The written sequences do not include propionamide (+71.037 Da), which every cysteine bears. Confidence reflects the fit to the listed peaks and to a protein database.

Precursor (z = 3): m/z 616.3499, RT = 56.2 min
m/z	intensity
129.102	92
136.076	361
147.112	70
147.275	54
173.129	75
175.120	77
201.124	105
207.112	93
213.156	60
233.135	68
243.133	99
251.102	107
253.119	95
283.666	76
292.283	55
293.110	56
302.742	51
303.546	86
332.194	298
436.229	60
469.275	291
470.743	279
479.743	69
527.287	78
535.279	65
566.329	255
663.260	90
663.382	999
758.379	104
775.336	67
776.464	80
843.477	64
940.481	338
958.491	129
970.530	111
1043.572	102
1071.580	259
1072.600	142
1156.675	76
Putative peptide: TRPTSTGGLSLLPPPPGAK
Probability correct: 0.90
Modified residues: none
Calculated mass: 1846.0312 Da
Explained intensity: 64%
Bond coverage: 8 of 18
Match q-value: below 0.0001
Source protein: NECAP endocytosis associated 2 (NECAP2, A0A452DJD5)
Location: 177-195
Precursor neutral mass: 1846.028 Da
Order not shown by the fragments: T1-G8, P15-A18
Ions assigned: y1-H2O 129.102, y1 147.112, y2-NH3 201.124, y6 2+ 283.666, y7 2+ 332.194, b9 2+ 436.229, y5 469.275, b10-H2O 2+ 470.743, b10 2+ 479.743, b11-H2O 2+ 527.287, y6 566.329, y7 663.382, b8 758.379, y8 776.464, b10-H2O 940.481, b10 958.491, b11 1071.580

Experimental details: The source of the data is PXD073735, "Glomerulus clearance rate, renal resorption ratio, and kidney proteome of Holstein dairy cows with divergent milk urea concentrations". The specimen is from Bos taurus. Sample conditions: strain: German Holstein; material: kidney cortex and medulla; medium: total mixed ration, 15% crude protein. The digesting enzyme was trypsin. The data come from Q Exactive HF.